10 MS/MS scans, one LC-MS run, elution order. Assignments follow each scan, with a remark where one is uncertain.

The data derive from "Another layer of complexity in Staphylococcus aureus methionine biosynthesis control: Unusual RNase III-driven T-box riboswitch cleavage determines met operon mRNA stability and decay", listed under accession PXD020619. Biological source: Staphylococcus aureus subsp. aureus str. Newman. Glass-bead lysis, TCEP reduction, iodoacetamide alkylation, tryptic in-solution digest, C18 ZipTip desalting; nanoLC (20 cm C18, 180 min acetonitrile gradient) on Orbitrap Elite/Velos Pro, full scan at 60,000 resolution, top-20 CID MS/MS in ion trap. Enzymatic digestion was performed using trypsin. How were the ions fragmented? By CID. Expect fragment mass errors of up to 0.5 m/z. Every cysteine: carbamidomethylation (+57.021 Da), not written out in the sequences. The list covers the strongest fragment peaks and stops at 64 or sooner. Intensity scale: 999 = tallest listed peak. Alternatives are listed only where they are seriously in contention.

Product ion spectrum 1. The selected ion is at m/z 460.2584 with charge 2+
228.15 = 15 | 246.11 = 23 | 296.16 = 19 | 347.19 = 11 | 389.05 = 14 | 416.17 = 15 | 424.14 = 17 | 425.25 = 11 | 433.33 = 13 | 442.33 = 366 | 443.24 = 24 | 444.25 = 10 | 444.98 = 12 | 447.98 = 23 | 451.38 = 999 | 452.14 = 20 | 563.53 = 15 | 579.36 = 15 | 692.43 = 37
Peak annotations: none made
Ranked matches: none found

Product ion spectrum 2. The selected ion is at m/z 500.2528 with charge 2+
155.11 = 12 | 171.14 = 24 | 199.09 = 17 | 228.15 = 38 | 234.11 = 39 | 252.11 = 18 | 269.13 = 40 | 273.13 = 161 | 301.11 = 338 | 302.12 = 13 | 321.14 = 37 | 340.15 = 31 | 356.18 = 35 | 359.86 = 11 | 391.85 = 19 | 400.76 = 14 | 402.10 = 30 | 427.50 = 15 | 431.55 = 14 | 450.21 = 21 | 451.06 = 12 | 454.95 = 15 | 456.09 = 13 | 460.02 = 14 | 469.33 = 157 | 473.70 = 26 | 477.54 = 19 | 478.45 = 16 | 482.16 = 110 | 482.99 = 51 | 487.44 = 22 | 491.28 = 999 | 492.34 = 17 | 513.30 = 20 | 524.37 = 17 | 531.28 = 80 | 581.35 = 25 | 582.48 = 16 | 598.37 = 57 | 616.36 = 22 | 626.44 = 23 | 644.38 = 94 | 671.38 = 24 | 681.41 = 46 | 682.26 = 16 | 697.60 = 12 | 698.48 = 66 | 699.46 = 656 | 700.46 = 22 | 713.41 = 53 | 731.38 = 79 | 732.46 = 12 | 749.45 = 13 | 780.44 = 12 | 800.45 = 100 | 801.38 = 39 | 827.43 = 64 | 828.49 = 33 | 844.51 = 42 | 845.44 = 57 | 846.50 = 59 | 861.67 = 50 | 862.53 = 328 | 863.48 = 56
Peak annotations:
  269.13 y2
  273.13 a2
  301.11 b2
  356.18 y3
  402.10 b3
  469.33 y4
  491.28 p-H2O²⁺
  513.30 b4-H2O
  531.28 b4
  581.35 y5-NH3
  598.37 y5
  616.36 a5
  626.44 b5-H2O
  644.38 b5
  681.41 y6-H2O
  682.26 y6-H2O M+1
  699.46 y6
  700.46 y6 M+1
  713.41 b6-H2O
  731.38 b6
  732.46 b6 M+1
  827.43 b7-H2O
  844.51 y7-H2O
  862.53 y7
  863.48 y7 M+1
Ranked matches:
1) HYTELSNK[+8.0142] (confidence 99%)
PTMs: a heavy SILAC label on K8
Bonds covered: 6 of 7

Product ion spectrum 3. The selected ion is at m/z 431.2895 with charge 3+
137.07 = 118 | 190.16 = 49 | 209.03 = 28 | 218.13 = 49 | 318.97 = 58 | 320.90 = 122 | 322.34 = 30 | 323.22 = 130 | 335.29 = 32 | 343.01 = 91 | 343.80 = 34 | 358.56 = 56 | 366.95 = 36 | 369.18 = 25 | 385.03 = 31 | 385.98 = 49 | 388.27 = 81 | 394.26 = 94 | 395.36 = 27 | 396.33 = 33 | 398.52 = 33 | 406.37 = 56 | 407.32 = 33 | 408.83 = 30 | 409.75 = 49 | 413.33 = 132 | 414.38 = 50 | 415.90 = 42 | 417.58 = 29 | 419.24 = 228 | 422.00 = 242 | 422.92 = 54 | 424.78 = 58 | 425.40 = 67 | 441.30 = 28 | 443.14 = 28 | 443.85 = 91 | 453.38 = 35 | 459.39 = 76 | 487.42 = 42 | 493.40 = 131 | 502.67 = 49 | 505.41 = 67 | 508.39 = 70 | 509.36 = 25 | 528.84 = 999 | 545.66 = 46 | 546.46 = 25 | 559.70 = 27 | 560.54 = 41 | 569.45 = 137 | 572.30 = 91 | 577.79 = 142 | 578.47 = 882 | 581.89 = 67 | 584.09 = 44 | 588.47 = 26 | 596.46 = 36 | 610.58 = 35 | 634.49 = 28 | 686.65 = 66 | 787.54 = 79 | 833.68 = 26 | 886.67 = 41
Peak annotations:
  137.07 y1-H2O
  323.22 y3
  388.27 b4-H2O
  394.26 y7²⁺
  406.37 b4
  441.30 y4-H2O
  443.85 y8²⁺
  459.39 y4
  487.42 b5-H2O
  493.40 y9²⁺
  505.41 b5
  528.84 y10²⁺
  569.45 b11²⁺ or y11-H2O²⁺
  572.30 y5
  578.47 y11²⁺
  588.47 b6-H2O
  787.54 y7
  833.68 b8
  886.67 y8
Ranked matches:
1) K[+8.0142]VAVVTNLK[+8.0142]PAK[+8.0142] (confidence 99%)
PTMs: a heavy SILAC label on K1, a heavy SILAC label on K9 and a heavy SILAC label on K12
Bonds covered: 8 of 11

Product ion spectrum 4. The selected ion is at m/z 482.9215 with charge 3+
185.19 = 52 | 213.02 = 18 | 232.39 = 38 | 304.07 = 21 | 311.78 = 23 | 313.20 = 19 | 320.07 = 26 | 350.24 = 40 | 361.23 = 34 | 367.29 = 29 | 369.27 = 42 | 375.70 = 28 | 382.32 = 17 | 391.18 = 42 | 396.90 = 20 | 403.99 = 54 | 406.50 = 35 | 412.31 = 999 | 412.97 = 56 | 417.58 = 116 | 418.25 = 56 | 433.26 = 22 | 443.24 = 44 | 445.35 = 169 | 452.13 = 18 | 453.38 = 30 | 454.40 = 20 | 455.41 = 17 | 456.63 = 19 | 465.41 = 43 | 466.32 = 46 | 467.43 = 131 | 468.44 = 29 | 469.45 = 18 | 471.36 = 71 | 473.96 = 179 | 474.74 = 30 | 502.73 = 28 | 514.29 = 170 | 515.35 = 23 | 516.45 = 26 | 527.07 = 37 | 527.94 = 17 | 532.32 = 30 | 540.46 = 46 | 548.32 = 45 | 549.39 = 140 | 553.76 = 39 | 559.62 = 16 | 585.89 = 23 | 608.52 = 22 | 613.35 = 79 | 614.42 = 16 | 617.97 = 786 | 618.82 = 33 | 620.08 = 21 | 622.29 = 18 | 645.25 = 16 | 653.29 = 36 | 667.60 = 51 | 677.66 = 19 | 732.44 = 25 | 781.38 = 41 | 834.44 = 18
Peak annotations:
  350.24 b3
  375.70 y7²⁺
  412.31 y11³⁺
  417.58 b7²⁺
  443.24 y4
  445.35 y12³⁺
  467.43 b8²⁺
  514.29 y5
  515.35 y5 M+1
  532.32 b5-H2O
  549.39 y10²⁺
  613.35 y6
  614.42 y6 M+1
  617.97 y11²⁺
  732.44 y7-H2O
  834.44 b7
Ranked matches:
1) IVHEAFHVANSGR[+10.0083] (confidence 99%)
PTMs: a heavy SILAC label on R13
Bonds covered: 7 of 12

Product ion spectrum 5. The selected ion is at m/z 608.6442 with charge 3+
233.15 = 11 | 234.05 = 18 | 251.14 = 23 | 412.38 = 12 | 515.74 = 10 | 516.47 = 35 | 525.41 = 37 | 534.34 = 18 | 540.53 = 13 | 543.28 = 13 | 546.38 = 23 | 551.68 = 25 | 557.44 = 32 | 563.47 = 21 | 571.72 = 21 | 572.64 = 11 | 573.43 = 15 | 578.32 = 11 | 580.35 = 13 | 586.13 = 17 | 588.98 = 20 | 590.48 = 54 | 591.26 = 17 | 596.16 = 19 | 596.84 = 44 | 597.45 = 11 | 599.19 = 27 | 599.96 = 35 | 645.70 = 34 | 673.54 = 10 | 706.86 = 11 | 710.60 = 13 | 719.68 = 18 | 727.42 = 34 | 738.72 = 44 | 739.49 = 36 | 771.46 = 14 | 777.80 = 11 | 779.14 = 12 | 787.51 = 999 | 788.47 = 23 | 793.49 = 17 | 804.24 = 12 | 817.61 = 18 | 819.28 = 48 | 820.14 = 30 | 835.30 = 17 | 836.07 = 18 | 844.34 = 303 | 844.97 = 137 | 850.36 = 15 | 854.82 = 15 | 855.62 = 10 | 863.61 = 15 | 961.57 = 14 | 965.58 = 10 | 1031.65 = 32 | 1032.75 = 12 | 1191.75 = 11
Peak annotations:
  251.14 b2
  525.41 y14³⁺
  563.47 y15³⁺
  727.42 y6
  787.51 y14²⁺
  844.34 y15²⁺
  1031.65 y9
  1032.75 y9 M+1
Ranked matches:
1) K[+8.0142]NPGEVCPAK[+8.0142]WEEGAK[+8.0142] (confidence 99%)
PTMs: a heavy SILAC label on K1, a heavy SILAC label on K10 and a heavy SILAC label on K16
Bonds covered: 4 of 15

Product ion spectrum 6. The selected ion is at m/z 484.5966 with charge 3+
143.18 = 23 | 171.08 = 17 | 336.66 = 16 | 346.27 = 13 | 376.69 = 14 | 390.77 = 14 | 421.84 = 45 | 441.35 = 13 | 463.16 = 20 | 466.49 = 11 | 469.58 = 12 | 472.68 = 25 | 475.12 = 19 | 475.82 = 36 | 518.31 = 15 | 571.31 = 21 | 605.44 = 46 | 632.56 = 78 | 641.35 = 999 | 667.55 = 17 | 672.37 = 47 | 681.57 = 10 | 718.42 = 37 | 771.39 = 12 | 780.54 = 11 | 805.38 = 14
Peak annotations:
  143.18 a2
  571.31 y5
  632.56 y11-H2O²⁺
  641.35 y11²⁺
  672.37 y6
  771.39 y7
Ranked matches:
1) GIPHLYVTNNSTK[+8.0142] (confidence 90%)
PTMs: a heavy SILAC label on K13
Bonds covered: 4 of 12

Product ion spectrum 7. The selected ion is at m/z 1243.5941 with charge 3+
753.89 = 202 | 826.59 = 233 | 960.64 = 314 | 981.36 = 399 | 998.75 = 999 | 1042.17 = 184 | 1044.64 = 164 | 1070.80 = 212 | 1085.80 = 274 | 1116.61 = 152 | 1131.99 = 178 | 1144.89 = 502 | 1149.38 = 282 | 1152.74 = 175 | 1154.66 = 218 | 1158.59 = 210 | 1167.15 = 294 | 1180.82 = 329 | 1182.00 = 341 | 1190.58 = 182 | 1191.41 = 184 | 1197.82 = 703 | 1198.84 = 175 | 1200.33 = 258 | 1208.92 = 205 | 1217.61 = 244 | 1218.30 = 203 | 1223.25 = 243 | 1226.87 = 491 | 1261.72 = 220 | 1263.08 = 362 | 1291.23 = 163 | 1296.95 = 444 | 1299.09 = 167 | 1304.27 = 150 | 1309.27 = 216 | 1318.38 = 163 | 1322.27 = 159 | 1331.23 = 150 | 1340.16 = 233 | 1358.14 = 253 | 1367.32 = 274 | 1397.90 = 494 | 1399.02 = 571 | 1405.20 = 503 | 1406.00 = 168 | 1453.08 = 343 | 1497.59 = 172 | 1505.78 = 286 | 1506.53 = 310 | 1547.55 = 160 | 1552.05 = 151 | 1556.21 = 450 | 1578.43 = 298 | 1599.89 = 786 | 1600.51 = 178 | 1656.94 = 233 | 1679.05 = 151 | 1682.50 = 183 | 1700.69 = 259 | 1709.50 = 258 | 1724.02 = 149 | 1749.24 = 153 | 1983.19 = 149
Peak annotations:
  826.59 y8
  998.75 y10
  1180.82 y12-NH3
  1182.00 y36³⁺
  1197.82 y12
  1198.84 y12 M+1
  1261.72 b13
  1296.95 y13
  1397.90 y14
  1556.21 y31²⁺
  1724.02 y16
Ranked matches:
1) VSGSSNSTSNSSR[+10.0083]PSTNSGGGSYYTVQAGDSLSLIASK[+8.0142] (confidence 90%)
PTMs: a heavy SILAC label on R13 and a heavy SILAC label on K38
Bonds covered: 9 of 37

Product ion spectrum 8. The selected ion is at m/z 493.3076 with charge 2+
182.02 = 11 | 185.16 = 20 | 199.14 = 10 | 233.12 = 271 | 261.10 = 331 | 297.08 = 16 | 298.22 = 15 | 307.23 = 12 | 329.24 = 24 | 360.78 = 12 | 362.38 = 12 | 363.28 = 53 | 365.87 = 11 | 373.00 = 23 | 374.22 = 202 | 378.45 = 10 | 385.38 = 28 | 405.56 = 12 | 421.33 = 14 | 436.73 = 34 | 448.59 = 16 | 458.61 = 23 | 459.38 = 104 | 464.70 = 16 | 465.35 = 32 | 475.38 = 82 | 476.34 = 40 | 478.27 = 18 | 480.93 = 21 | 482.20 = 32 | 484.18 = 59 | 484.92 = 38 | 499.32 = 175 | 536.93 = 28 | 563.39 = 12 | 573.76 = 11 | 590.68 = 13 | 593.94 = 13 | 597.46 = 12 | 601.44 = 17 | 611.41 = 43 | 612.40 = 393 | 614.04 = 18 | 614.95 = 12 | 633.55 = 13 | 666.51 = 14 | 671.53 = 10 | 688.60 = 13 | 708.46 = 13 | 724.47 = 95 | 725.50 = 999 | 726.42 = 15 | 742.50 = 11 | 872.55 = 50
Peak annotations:
  185.16 y1
  233.12 a2
  261.10 b2
  363.28 y6²⁺
  374.22 b3
  385.38 y3
  436.73 y7²⁺
  459.38 a4
  482.20 y4-NH3
  499.32 y4
  612.40 y5
  725.50 y6
  726.42 y6 M+1
  872.55 y7
Ranked matches:
1) LFLINSLR[+10.0083] (confidence 50%)
2) IFLINSLR[+10.0083] (confidence 50%)

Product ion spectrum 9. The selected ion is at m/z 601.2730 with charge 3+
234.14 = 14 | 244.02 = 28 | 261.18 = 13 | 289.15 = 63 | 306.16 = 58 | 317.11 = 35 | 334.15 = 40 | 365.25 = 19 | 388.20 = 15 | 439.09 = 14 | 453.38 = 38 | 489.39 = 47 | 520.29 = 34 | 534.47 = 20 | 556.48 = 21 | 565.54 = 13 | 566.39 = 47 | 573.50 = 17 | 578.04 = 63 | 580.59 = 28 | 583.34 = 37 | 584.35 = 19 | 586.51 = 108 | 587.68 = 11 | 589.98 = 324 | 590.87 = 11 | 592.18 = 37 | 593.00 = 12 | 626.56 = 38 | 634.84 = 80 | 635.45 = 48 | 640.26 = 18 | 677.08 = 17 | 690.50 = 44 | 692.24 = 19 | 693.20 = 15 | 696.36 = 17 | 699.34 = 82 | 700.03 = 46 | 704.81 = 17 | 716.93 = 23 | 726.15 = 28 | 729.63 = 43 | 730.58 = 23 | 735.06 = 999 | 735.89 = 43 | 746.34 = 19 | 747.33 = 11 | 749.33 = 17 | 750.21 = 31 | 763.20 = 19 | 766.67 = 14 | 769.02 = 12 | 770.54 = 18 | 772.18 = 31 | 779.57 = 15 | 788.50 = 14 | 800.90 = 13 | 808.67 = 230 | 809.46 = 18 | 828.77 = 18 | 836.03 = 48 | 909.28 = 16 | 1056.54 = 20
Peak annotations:
  306.16 a2
  334.15 b2
  453.38 y3
  520.29 y7²⁺
  534.47 b4
  566.39 y4
  578.04 y8²⁺
  634.84 y9²⁺
  699.34 y10²⁺
  729.63 y5
  730.58 y5 M+1
  735.06 y11²⁺
  808.67 y12²⁺
  1056.54 b8-NH3
Ranked matches:
1) WFAENDYFYIMHR[+10.0083] (confidence 99%)
PTMs: a heavy SILAC label on R13
Bonds covered: 9 of 12

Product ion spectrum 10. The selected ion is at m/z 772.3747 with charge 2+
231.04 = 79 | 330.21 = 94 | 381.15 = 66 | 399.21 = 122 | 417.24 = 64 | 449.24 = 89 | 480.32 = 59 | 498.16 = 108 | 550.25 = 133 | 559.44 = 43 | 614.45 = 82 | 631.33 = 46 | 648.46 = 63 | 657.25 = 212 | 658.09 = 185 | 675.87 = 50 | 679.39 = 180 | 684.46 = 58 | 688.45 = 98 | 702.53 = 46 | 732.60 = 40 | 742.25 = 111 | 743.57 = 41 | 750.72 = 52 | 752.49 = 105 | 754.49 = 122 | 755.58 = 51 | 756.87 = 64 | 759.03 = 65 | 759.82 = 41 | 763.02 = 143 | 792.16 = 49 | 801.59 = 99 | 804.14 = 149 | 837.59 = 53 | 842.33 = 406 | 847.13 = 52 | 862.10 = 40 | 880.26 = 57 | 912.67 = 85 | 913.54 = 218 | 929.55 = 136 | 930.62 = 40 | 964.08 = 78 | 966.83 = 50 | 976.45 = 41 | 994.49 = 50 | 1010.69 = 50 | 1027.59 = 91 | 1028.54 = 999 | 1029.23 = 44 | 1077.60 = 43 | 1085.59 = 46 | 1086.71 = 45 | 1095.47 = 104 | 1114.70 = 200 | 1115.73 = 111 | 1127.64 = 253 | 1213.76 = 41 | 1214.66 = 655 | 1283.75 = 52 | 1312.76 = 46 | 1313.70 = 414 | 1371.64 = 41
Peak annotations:
  231.04 b2
  330.21 b3
  399.21 b4-H2O
  417.24 b4
  449.24 y3
  498.16 b5-H2O
  550.25 y4
  631.33 b6
  657.25 y11²⁺
  679.39 y5
  684.46 b7-H2O
  842.33 y6
  913.54 y7
  976.45 b9-H2O
  994.49 b9
  1028.54 y8
  1077.60 b10-H2O
  1095.47 b10
  1127.64 y9
  1214.66 y10
  1313.70 y11
  1371.64 b12-H2O
Ranked matches:
1) TEVSVDAYETFFK[+8.0142] (confidence 99%)
PTMs: a heavy SILAC label on K13
Bonds covered: 9 of 12